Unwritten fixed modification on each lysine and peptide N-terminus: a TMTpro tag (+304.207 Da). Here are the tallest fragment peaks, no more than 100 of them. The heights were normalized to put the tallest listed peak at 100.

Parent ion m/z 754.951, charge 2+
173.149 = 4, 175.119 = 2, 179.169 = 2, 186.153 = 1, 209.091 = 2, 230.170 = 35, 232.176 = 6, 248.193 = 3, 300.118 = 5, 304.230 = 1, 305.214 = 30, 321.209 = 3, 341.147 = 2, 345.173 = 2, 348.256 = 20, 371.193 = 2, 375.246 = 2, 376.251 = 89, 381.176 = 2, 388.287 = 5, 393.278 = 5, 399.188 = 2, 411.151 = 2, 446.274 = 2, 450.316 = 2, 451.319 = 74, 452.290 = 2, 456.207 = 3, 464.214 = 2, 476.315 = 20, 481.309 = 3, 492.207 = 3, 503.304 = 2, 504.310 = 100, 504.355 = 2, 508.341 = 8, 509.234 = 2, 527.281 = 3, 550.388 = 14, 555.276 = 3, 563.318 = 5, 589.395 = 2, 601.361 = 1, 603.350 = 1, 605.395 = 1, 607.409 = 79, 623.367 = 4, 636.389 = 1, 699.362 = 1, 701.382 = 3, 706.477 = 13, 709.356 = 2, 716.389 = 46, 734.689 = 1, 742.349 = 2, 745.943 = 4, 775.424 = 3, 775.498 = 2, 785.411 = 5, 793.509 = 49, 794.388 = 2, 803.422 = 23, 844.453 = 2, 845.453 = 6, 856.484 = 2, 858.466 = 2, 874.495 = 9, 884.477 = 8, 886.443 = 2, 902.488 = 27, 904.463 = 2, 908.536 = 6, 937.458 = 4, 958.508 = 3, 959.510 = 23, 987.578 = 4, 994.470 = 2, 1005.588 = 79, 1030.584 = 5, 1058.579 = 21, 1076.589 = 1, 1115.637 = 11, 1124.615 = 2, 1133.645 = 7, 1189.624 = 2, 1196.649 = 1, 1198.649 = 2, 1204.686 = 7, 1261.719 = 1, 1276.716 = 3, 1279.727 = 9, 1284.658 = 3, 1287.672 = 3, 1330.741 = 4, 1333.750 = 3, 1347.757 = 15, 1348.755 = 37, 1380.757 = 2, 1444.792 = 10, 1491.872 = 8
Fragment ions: internal PDS (300.118), whole tag (305.214), internal QPD (341.147), a(1) (348.256), b(1) (376.251), internal PDSV (399.188), y(1) (451.319), internal PDSVG (456.207), a(2) (476.315), b(2) (504.310), y(2) (550.388), internal PDSVGV (555.276), y(3)-18 (589.395), b(3) (601.361), y(3) (607.409), b(4)-17 (699.362), y(4) (706.477), b(4) (716.389), precursor-18^2 (745.943), a(5) (775.424), y(5)-18 (775.498), b(5)-18 (785.411), y(5) (793.509), b(5) (803.422), a(6) (874.495), b(6)-18 (884.477), b(6) (902.488), y(6) (908.536), b(7) (959.510), y(7)-18 (987.578), y(7) (1005.588), a(8) (1030.584), b(8) (1058.579), y(8)-18 (1115.637), y(8) (1133.645)
Rank 1: AQPDSVGVK
ID confidence: 0.99
Modified residues: only the fixed ones | Formula: C54[13C]14H115N13[15N]4O20 | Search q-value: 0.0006 | Source protein: E3 ubiquitin/ISG15 ligase TRIM25 (Trim25, Q61510) | Location: 434-442 | Protein's organism: Mus musculus | Precursor neutral mass: 1507.887 Da | Cleavage: one end was not made by the enzyme

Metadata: The analysed material came from Mus musculus. Recorded for this sample: strain: C57BL/6J; genotype: wild type; mixed in run: ages 6, 15, 24 and 30 months. The enzyme used for digestion was trypsin. Measured on Orbitrap Fusion Lumos.